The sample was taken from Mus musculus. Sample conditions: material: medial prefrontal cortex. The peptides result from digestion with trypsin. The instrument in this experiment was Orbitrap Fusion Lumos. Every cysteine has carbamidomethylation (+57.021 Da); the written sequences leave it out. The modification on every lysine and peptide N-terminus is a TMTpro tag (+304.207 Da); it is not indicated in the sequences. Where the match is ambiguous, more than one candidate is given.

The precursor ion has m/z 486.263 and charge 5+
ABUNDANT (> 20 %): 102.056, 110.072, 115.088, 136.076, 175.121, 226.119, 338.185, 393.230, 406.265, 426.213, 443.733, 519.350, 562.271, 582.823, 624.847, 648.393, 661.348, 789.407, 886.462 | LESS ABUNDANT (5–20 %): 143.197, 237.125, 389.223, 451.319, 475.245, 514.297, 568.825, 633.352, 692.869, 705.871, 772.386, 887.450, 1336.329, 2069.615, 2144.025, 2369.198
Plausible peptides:
1. TLEHLEHTYLPQVSHYR (prob. 0.99)
Modifications: only the fixed ones
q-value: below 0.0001
Neutral mass: 2426.279 Da
Order taken from the database: L5-E6, Y9-L10, V13-S14
Identified fragments: immonium E = 102.056 | immonium H = 110.072 | immonium Y = 136.076 | y1 = 175.121 | internal PQ = 226.119 | y2 = 338.185 | b4++ = 393.230 | b1 = 406.265 | y7++ = 443.733 | y3 = 475.245 | b6++ = 514.297 | b2 = 519.350 | b7++ = 582.823 | b8++ = 633.352 | b3 = 648.393 | y5 = 661.348 | b9-H2O++ = 705.871 | y6-NH3 = 772.386 | y6 = 789.407 | y7 = 886.462